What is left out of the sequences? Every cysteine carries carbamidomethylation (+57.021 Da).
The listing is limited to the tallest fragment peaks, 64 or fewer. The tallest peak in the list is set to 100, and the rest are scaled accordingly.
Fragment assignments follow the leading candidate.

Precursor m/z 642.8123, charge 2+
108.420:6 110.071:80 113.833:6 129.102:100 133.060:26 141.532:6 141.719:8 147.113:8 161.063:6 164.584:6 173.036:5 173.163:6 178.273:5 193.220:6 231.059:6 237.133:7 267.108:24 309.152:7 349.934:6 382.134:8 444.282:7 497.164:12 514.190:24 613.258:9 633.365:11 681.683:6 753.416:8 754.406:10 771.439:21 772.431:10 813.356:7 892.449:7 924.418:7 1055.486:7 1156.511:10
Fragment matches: y1 at 133.060, y4 at 514.190, y5 at 613.258, y9 at 1055.486, y10 at 1156.511, b7 at 771.439, y2-17 at 231.059, y4-17 at 497.164, y8-17 at 924.418, b7-18 at 753.416, b7-17 at 754.406, int(VH) at 237.133, int(HE) at 267.108, int(HED) at 382.134, immonium H at 110.071
Peptide matches:
1) KTNQTVVHEDN | secure, 99%
Elemental formula: C52H85N17O21 | Calculated mass: 1283.6106 Da | Mass error: -0.4 ppm | Bonds covered: 5 of 10 | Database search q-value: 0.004 | Order taken from the database: N3-V6, H8-D10

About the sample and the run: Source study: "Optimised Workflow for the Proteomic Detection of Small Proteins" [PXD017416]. Source species: Bacillus subtilis subsp. subtilis str. 168. Recorded for this sample: strain: 168 trp+; material: cells (intracellular proteins); extract: Lys-C digest; method: Q Exactive, HCD. These are HCD spectra.